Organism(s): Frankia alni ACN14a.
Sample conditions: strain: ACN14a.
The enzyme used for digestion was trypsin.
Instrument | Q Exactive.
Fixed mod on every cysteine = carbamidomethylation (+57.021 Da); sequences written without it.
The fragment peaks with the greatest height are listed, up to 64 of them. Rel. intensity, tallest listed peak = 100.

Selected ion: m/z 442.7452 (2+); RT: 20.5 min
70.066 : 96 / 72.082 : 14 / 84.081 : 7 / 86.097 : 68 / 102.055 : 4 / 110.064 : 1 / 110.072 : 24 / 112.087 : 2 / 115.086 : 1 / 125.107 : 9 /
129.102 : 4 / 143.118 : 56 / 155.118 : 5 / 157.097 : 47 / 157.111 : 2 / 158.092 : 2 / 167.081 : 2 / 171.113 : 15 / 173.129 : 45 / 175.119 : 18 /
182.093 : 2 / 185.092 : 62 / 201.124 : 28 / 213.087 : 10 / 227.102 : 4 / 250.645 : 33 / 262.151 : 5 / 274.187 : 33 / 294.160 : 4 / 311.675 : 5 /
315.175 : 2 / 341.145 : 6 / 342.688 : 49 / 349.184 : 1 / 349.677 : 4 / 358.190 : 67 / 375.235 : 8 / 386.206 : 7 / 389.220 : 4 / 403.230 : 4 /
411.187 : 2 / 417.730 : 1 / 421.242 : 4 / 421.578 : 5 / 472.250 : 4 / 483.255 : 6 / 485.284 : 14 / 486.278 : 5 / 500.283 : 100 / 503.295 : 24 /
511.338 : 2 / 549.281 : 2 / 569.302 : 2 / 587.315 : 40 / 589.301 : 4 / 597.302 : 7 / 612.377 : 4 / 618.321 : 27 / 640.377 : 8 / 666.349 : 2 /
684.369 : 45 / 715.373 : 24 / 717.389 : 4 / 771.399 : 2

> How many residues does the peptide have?
8 residues long.

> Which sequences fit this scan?
LSPSPEVR
Confidence in the match: 0.99
Competing matches: none

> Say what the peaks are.
ion	m/z
imm. P	70.066
imm. V	72.082
imm. L/I	86.097
imm. E	102.055
imm. R-NH3	112.087
int SP-CO	157.097
y1-NH3	158.092
int SP-H2O	167.081
a2	173.129
y1	175.119
int SP	185.092
b2	201.124
int PE	227.102
y4++	250.645
y2	274.187
y5++	294.160
y6++	342.688
y7++	386.206
y3	403.230
int PSPE	411.187
y4-NH3	483.255
y4	500.283
y5-H2O	569.302
y5	587.315
y6	684.369
y7	771.399
Likely also present: AVPDQISR (2+, m/z 443.24): b2 171.113, y2 262.151, y3 375.235, y4 503.295, y5 618.321, y6 715.373